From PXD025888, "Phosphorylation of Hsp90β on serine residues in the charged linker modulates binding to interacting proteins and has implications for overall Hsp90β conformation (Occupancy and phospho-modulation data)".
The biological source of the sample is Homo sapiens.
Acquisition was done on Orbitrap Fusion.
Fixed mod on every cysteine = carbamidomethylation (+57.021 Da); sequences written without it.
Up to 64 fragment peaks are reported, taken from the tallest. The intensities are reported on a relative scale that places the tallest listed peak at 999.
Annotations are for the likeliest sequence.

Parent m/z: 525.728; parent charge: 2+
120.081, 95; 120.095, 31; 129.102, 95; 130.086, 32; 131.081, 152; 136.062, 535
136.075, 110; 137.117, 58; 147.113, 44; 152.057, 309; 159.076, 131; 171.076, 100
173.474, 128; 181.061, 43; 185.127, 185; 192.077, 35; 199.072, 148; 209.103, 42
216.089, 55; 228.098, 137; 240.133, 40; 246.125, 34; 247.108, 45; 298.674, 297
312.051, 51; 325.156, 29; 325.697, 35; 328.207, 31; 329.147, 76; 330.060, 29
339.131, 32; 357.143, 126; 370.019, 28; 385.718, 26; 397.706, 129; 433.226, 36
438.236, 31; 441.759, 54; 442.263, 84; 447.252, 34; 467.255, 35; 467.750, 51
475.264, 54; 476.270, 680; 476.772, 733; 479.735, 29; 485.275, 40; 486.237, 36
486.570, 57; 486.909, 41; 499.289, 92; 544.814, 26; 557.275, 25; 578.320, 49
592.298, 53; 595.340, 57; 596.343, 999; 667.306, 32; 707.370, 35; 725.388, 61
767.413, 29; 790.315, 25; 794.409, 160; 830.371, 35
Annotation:
131.081 → a2
159.076 → b2
185.127 → y1
228.098 → b3-H3PO4
298.674 → y5++
357.143 → b4-H3PO4
397.706 → y7-H3PO4++
433.226 → y8-H3PO4++
499.289 → y4
578.320 → y5-H2O
596.343 → y5
707.370 → y6-H2O
725.388 → y6
794.409 → y7-H3PO4
Top candidate: SAS[+79.9663]EPSLNR[+10.0083]
Estimated probability: 0.99
PTMs: phosphorylation on S3 and a heavy SILAC label on R9
Molecular formula: C32[13C]6H66N9[15N]4O19P
Monoisotopic mass: 1049.4418 Da
Backbone bonds with an ion: 5 of 8
From protein: Serine/threonine-protein kinase B-raf (BRAF, P15056)
Organism: Homo sapiens
Stretches of unproven order: S1-A2, S6-N8